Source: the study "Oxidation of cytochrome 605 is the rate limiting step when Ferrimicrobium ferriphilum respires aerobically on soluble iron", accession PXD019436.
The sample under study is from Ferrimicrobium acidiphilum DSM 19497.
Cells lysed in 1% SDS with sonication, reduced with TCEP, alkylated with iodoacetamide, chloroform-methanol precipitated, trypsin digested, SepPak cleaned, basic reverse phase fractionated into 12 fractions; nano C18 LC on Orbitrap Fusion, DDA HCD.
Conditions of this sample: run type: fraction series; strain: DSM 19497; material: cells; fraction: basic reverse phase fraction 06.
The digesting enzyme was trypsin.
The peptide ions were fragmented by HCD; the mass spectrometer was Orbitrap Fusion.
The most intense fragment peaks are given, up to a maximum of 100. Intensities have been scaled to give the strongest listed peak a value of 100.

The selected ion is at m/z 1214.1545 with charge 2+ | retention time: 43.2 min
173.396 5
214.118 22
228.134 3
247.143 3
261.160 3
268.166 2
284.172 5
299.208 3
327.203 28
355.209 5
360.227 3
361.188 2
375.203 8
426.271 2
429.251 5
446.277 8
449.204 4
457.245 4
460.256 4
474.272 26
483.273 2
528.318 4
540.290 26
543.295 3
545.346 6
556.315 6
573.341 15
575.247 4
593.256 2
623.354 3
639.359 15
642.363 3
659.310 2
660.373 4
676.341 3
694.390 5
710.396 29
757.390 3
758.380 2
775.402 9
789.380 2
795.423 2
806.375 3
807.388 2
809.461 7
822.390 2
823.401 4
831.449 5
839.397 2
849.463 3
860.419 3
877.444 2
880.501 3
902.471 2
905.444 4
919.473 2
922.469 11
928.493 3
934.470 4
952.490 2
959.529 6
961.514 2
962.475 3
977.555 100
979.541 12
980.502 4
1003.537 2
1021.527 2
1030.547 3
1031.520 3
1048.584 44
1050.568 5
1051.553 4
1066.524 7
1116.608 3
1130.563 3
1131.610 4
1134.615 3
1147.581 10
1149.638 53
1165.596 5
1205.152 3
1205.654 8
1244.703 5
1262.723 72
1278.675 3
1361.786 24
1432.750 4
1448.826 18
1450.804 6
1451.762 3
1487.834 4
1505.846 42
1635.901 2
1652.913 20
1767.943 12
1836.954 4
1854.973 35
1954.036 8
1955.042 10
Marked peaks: 214.118 -> b2, 228.134 -> int. NI, 247.143 -> int. FV, 261.160 -> int. IF, 268.166 -> int. PAV, 284.172 -> y2, 299.208 -> a3, 327.203 -> b3, 355.209 -> y3, 360.227 -> int. IFV, 375.203 -> int. NIF, 446.277 -> a4, 449.204 -> int. FVSD, 457.245 -> b4-NH3, 474.272 -> b4, 483.273 -> y4, 540.290 -> y5, 545.346 -> a5, 556.315 -> b5-NH3, 573.341 -> b5, 623.354 -> y13-NH3(2+), 639.359 -> y6, 642.363 -> b6-H2O, 660.373 -> b6, 710.396 -> y7, 757.390 -> b7-H2O, 758.380 -> b7-NH3, 775.402 -> b7, 809.461 -> y8, 880.501 -> y9, 905.444 -> b8-NH3, 919.473 -> y19-NH3(2+), 922.469 -> b8, 977.555 -> y10, 1048.584 -> y11, 1066.524 -> b10, 1147.581 -> b11-H2O, 1149.638 -> y12, 1165.596 -> b11, 1205.152 -> precursor-H2O(2+), 1205.654 -> precursor-NH3(2+), 1244.703 -> y13-H2O, 1262.723 -> y13, 1278.675 -> b12, 1361.786 -> y14, 1432.750 -> b14-H2O, 1448.826 -> y15, 1487.834 -> y16-H2O, 1505.846 -> y16, 1635.901 -> y17-NH3, 1652.913 -> y17, 1767.943 -> y18, 1836.954 -> y19-H2O, 1854.973 -> y19, 1954.036 -> y20, 1955.042 -> y20 M+1
Potential peptides:
* VNIFVSDFGSVLTAPAVAVGQAHK (prob. 0.99)
Mods: none
Error: -0.6 ppm
Intensity explained: 84%
Backbone bonds with an ion: 21 of 23
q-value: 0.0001
From protein: Leucine-specific-binding protein (livK, A0A0D8FQH3)
Position in protein: 117-140
Neutral mass: 2426.294 Da